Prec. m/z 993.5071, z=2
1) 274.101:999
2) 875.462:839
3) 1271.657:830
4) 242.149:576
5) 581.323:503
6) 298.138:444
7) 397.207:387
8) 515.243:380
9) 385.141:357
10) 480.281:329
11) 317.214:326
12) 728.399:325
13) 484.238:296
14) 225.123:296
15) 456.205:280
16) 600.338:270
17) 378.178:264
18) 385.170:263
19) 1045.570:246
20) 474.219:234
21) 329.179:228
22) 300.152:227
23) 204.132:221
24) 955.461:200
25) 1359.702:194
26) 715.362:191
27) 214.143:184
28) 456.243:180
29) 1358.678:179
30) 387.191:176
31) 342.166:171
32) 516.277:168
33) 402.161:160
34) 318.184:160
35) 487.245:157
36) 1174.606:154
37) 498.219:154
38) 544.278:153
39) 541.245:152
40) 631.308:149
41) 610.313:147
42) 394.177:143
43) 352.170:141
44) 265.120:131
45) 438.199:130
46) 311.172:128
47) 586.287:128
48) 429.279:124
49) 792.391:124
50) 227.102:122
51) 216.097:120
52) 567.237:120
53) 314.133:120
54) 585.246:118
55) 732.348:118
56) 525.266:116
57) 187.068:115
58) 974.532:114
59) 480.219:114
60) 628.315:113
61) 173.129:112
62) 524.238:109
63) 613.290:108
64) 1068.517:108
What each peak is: 274.101 internal SGE | 875.462 y7 | 1271.657 y11 | 242.149 b2 | 581.323 y5 | 298.138 internal PEA | 397.207 internal PEAV | 515.243 b5 | 480.281 y4 | 317.214 y3 | 728.399 y6 | 225.123 b2-NH3 | 385.170 internal SPEA | 1045.570 y9 | 329.179 b3 | 300.152 internal GEL | 204.132 y2 | 715.362 b7 | 1358.678 y12 | 402.161 internal QSGE | 487.245 a5 | 1174.606 y10 | 498.219 b5-NH3 | 610.313 b6-H2O | 311.172 b3-H2O | 792.391 y14-NH3^2 | 227.102 internal PE | 216.097 internal QS | 314.133 internal SPE | 525.266 internal FTYL | 974.532 y8 | 628.315 b6
Putative peptide: LQSGELSPEAVFFTYLGK (0.99)
Chemical formula: C93H140N20O28 | Mass error: -7.5 ppm | Explained intensity: 64% | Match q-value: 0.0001 | Organism: Rattus norvegicus | Stretches of unproven order: L1-Q2, G4-E5, G17-K18

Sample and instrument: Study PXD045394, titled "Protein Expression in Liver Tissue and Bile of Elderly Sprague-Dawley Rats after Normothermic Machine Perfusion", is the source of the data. The sample was prepared from Rattus norvegicus. Protease used: trypsin. Run on impact II.